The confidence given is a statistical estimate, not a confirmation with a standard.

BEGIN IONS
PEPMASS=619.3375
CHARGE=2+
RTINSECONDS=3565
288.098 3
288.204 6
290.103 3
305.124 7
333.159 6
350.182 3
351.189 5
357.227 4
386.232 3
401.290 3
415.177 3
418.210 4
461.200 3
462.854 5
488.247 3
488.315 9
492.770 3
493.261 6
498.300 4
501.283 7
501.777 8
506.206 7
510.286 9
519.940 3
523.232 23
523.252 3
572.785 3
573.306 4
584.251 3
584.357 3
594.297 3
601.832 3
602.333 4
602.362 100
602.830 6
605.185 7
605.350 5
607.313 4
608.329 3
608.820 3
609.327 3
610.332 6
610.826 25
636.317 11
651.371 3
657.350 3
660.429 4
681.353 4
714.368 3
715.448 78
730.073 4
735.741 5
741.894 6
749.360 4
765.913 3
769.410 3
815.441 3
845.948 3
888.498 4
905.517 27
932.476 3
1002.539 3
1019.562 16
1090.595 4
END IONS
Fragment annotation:
y2: 288.204
y3: 401.290
y4: 488.315
y5: 602.362
y6: 715.448
y7: 905.517
y8: 1019.562
y8^2+: 510.286
y9: 1090.595
b3: 333.159
b4: 523.232
b5: 636.317
y5-18: 584.357
y7-17: 888.498
y8-17: 1002.539
y8-18^2+: 501.283
y8-17^2+: 501.777
b4-17: 506.206
b8-18: 932.476
prec-18^2+: 610.332
prec-17^2+: 610.826
NW(kyn) internal: 305.124
NW(kyn)I internal: 418.210
Top candidate: FANW(kyn)INSIIR 90%
Modified residues: oxidation to kynurenine on W4
Chemical formula: C57H88N16O15
Theoretical neutral mass: 1236.6615 Da
Matched intensity: 71%
Observed mass: 1236.660 Da
Stretches of unproven order: I9-R10

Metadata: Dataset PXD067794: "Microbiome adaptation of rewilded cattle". Species of origin: Bos taurus. Sample details: material: feces; setting: rewilded free-ranging herd, forest and coastal foraging; extract: microbial cell protein, in-gel tryptic digest. Protein cleavage by trypsin. Source instrument: timsTOF Pro.